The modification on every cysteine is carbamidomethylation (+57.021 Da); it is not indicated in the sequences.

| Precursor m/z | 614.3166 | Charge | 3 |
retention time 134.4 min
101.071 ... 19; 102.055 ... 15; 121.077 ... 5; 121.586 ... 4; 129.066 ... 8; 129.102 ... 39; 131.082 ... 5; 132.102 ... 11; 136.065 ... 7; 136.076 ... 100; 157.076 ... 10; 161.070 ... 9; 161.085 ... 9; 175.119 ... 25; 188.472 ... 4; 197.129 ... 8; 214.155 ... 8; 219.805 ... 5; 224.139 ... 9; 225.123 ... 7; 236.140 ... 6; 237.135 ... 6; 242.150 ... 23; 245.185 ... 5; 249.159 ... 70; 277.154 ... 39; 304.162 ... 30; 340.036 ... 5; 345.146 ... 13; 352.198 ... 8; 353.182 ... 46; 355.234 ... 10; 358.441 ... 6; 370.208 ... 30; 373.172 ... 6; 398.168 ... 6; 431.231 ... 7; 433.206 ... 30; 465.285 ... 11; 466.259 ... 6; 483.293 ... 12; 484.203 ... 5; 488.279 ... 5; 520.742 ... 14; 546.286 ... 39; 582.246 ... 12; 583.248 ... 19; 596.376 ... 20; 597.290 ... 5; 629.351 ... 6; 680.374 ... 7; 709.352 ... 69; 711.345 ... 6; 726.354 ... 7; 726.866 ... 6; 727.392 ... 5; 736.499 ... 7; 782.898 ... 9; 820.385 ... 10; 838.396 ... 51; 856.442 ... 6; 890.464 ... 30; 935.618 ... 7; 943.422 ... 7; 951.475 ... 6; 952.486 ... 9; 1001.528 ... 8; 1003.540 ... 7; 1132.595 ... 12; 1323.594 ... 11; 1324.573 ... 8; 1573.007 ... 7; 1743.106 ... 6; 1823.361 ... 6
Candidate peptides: {"LYLKEDQLEYLEER": "secure"}
Formula: C83H129N19O28
Calculated mass: 1839.9254 Da
Precursor mass error: +1.4 ppm
Bond coverage: 10 of 13
Neutral mass: 1839.928 Da
Residues whose order the peaks leave open: L1-Y2, E5-Q7
Identified fragments: 136.076 imm. Y, 249.159 a2, 709.352 y5, 838.396 y6, 546.286 y4, 277.154 b2, 433.206 y3, 890.464 b7, 304.162 y2, 175.119 y1, 242.150 int(QL), 101.071 imm. Q, 102.055 imm. E, 1132.595 b9, 1323.594 y10, 820.385 y6-H2O, 782.898 y12++, 214.155 int(QL-CO), 726.354 y11++, 1003.540 b8, 373.172 int(KED), 951.475 y7

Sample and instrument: Origin (species): Physcomitrium patens. Experimental condition: material: protonema; treatment: high light; time: 1 h; mixed genotypes: wild type background (plastid roGFP2 sensor line) and gr1 knockout. Protein cleavage by trypsin. How were the spectra acquired? On Q Exactive, using HCD.